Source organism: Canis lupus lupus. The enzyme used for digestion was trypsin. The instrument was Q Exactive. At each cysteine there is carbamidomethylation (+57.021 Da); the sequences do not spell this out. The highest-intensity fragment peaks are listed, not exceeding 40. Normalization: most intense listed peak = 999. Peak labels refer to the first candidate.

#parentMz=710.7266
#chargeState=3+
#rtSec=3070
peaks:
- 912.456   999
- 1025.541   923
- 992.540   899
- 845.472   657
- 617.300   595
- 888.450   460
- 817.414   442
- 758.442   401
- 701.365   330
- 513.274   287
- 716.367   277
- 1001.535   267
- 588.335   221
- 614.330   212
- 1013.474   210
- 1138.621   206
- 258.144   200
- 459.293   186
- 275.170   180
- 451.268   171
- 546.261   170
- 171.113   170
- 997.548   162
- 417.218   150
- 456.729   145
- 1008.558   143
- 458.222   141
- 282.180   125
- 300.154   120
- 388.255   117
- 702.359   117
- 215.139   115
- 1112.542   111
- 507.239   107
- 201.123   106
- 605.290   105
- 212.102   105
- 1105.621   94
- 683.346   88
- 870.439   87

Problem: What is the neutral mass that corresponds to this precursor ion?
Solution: That works out to 2129.158 Da: (m/z − 1.00728) × 3.

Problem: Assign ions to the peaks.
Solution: 171.113: internal GI; 212.102: internal PN; 215.139: b2; 258.144: y2-NH3; 275.170: y2; 300.154: internal GIE; 388.255: y3; 451.268: b4; 456.729: b8++; 459.293: y4; 513.274: b9++; 588.335: y5; 614.330: b5; 683.346: b6-H2O; 701.365: b6; 758.442: y7; 845.472: y8; 912.456: b8; 992.540: y9; 997.548: a9; 1025.541: b9; 1105.621: y10; 1138.621: b10

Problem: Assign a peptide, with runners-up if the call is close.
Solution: TIVHYSPNLIFSGIEAIQK (high, 99%)
Looks chimeric with: ISVMGGEQAASVLATVAENQR, charge 3, m/z 711.03; its peaks: 201.123: b2; 417.218: y3; 546.261: y4; 617.300: y5; 716.367: y6; 817.414: y7; 888.450: y8; 1001.535: y9